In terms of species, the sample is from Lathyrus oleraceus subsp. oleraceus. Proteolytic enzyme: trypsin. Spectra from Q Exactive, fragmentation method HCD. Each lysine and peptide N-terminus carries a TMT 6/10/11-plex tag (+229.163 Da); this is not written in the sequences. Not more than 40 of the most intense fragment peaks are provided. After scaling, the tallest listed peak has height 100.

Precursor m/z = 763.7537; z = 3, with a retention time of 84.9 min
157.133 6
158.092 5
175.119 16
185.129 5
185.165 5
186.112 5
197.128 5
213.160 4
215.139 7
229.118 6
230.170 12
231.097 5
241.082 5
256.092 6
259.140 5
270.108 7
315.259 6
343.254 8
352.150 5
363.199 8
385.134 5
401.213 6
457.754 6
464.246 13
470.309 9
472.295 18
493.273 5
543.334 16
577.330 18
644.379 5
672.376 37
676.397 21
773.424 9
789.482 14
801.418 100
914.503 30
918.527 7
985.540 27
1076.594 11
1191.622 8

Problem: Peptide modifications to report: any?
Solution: No modifications to list.

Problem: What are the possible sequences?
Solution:
- IEAEELALDGTEIVITSTR (0.99)

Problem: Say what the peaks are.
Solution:
157.133: int(LA-CO)
158.092: y1-NH3
175.119: y1
185.129: int(LA)
185.165: int(IV-CO)
197.128: int(IT-H2O)
213.160: int(IV)
215.139: int(IT)
229.118: int(LD)
230.170: whole tag
231.097: int(TE)
259.140: y2-NH3
315.259: a1
343.254: b1
363.199: y3
464.246: y4
472.295: b2
543.334: b3
577.330: y5
644.379: a4
672.376: b4
676.397: y6
773.424: a5
789.482: y7
801.418: b5
914.503: b6
918.527: y8
985.540: b7
1076.594: y10
1191.622: y11

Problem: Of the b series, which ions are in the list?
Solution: b1, b2, b3, b4, b5, b6 and b7.

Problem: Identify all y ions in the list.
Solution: y1, y3, y4, y5, y6, y7, y8, y10 and y11.

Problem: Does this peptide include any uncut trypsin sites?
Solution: The peptide contains none.

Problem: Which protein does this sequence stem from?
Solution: Sucrose-phosphate synthase (KIW84_041248, A0A9D4X7K4, Pisum sativum), residues 375 to 393.